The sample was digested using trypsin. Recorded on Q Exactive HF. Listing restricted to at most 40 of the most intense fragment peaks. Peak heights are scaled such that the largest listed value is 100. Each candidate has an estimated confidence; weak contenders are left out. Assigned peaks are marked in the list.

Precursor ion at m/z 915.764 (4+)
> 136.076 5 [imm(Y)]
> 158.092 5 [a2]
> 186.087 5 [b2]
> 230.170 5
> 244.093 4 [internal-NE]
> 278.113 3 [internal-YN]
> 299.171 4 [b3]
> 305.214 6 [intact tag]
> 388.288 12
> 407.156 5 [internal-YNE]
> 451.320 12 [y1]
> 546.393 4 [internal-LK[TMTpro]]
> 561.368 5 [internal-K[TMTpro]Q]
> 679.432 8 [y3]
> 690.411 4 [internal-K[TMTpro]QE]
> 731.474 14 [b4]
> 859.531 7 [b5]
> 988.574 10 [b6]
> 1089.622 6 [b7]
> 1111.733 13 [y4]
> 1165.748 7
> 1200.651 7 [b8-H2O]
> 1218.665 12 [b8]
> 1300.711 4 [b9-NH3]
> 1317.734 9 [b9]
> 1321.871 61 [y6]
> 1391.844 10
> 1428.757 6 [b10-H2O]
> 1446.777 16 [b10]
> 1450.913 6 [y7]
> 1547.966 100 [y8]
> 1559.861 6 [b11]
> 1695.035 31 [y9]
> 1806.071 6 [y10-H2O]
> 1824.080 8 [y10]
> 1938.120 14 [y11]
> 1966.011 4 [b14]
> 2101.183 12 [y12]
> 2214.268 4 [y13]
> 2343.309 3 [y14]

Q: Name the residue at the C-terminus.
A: K, lysine.

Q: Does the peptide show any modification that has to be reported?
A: Yes, the peptide is modified: a TMTpro tag on K4, a TMTpro tag on K20 and a TMTpro tag on K23.

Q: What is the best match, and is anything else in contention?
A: {"NALK[TMTpro]QETEVELYNEFPEPIK[TMTpro]LDK[TMTpro]": 0.99}

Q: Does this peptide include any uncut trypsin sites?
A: No cut occurred after K4 and K20, so the count is 2.

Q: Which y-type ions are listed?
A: y1, y3, y4, y6, y7, y8, y9, y10, y11, y12, y13 and y14.

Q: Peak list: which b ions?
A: b2, b3, b4, b5, b6, b7, b8, b9, b10, b11 and b14.

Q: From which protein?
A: Ras-related protein Rab-7a (Rab7a, P09527), residues 172 to 194.